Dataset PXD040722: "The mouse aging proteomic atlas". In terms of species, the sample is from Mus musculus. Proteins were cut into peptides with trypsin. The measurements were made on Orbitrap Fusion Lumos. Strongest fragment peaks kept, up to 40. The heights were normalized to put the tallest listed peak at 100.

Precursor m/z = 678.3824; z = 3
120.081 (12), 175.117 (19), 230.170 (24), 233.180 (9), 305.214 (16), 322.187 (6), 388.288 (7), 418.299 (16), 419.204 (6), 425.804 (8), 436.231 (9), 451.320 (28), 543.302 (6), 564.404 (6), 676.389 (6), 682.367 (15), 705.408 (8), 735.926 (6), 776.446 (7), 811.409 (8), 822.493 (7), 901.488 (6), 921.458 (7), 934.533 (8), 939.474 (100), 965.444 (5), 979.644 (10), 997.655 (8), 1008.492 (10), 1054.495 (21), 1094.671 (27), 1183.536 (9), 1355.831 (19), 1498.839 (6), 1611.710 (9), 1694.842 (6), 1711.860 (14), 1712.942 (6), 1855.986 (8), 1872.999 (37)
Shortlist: {"[TMTpro]-LK[TMTpro]EN[Deamidated]QEFVNFR": "very high"}
Calculated monoisotopic mass: 2032.1239 Da | Precursor error: +0.7 ppm | Bonds covered: 10 of 10 | Order not fixed by the main ion series: none
Peak assignments: 120.081 imm(F); 175.117 y1; 305.214 intact tag; 322.187 y2; 418.299 b1; 419.204 y3-17; 425.804 b2(2+); 436.231 y3; 676.389 b6(2+); 682.367 y5; 811.409 y6; 921.458 y7-18; 939.474 y7; 979.644 b3; 1054.495 y8; 1094.671 b4; 1183.536 y9; 1498.839 b7